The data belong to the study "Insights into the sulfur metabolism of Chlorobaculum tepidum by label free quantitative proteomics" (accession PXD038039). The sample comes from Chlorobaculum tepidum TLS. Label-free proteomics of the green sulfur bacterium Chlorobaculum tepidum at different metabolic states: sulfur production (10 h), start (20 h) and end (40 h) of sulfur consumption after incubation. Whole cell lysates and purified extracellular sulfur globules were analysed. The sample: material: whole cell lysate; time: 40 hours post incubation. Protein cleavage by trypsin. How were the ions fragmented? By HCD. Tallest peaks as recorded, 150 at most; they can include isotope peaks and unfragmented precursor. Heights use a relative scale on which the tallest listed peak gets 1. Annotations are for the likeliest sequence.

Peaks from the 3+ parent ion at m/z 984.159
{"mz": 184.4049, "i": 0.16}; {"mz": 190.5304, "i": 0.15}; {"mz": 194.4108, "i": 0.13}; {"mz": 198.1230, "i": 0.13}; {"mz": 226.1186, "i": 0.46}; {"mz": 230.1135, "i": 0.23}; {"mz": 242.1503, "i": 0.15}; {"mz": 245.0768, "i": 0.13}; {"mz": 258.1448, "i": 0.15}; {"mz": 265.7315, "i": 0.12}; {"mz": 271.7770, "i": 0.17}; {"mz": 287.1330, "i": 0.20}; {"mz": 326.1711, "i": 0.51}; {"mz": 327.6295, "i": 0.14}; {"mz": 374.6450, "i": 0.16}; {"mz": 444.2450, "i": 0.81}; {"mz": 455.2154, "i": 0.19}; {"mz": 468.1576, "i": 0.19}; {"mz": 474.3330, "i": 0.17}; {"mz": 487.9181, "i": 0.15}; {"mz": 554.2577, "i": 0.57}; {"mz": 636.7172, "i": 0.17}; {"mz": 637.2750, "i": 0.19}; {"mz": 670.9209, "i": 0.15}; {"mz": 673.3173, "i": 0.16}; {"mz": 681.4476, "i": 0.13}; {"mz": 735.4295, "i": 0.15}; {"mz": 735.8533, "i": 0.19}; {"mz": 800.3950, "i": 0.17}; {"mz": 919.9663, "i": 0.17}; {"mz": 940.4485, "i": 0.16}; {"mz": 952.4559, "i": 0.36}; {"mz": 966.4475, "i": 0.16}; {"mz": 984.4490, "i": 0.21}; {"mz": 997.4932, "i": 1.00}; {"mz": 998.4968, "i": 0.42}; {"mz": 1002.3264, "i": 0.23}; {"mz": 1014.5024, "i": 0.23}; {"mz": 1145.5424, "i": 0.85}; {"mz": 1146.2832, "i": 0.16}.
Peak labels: 444.2450 y(4), 673.3173 y(6) +ND, 997.4932 y(9) +PQV, 1014.5024 b(11), 1145.5424 b(12) +M, 735.8533 b(15)++ +PLD, 258.1448 y(2)-H2O, 242.1503 internal-LGA, 326.1711 internal-PLD, 455.2154 internal-PLDE, 554.2577 internal-PQVND, 637.2750 internal-PHAEAM, 998.4968 y(9) iso1
First choice: TGGPPVPHAEAMPLDELGALPQVNDPAEK - 60%
Neutral mass: 2949.455 Da